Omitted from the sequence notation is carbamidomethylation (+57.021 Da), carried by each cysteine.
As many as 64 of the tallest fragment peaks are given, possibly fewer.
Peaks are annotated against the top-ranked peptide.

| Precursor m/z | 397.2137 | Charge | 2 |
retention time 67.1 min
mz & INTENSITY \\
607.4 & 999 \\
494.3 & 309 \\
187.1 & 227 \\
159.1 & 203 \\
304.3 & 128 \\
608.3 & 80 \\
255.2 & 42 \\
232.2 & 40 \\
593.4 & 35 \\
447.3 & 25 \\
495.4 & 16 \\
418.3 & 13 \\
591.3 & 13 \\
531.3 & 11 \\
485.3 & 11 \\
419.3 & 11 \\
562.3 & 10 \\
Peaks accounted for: y2 +GR 232.2, y4 +FD 494.3, y5 +L 607.4, y5²⁺ 304.3, b2 +SV 187.1, b4 +LF 447.3, b5 +D 562.3, a2 159.1, y4+i 495.4, y5+i 608.3
Top candidate: SVLFDGR
Confidence: near certain
PTMs: none | Precursor mass error: -0.2 ppm | Share of listed intensity explained: 94% | Bonds covered: 4 of 6 | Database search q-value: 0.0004 | Species: Bdellovibrio bacteriovorus | Order not shown by the fragments: S1-V2, G6-R7

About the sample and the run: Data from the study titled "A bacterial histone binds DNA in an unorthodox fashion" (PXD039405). Sample conditions: organism: Bdellovibrio bacteriovorus; material: cells; extract: sucrose gradient top fraction (soluble cytosolic proteins); method: LTQ Orbitrap Velos, CID, 120 min stepped gradient. Peptides were generated by digestion with trypsin. Fragmented using CID. Low-resolution MS/MS; allow 0.5 m/z on fragment masses.